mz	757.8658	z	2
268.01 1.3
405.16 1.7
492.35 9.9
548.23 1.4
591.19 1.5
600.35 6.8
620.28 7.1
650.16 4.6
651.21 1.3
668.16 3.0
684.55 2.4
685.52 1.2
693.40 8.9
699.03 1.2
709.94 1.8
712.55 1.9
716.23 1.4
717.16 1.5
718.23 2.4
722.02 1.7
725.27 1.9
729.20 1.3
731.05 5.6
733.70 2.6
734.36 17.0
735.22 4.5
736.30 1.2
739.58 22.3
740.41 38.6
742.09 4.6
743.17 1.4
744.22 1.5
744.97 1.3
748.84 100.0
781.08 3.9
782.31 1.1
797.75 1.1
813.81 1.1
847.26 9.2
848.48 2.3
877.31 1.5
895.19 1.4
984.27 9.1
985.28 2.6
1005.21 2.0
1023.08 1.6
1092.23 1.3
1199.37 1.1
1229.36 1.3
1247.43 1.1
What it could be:
1. EWSQHINGASHSR[Label:13C(6)], near certain
Molecular formula: C57[13C]6H93N23O21 | Monoisotopic mass: 1513.7118 Da | Order not shown by the fragments: S3-Q4, G8-A9, S10-R13
Explained peaks: 492.35 y4, 600.35 y11^2, 620.28 y6, 650.16 b5-18, 668.16 b5, 693.40 y12^2, 734.36 y7, 735.22 y7 13C, 748.84 prec-18^2, 781.08 b6, 847.26 y8, 984.27 y9, 985.28 y9 13C

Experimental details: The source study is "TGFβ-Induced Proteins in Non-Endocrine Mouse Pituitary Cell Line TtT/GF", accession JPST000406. Species of origin: Mus musculus. Experimental condition: strain: TtT/GF; material: cultured cells; silac mix: vehicle (light) and SB431542 TGFβ receptor I inhibitor (heavy); fraction: fraction 16. Proteins were proteolysed with trypsin. The spectra were recorded on LTQ Orbitrap. Fragment tolerance: 0.5 m/z.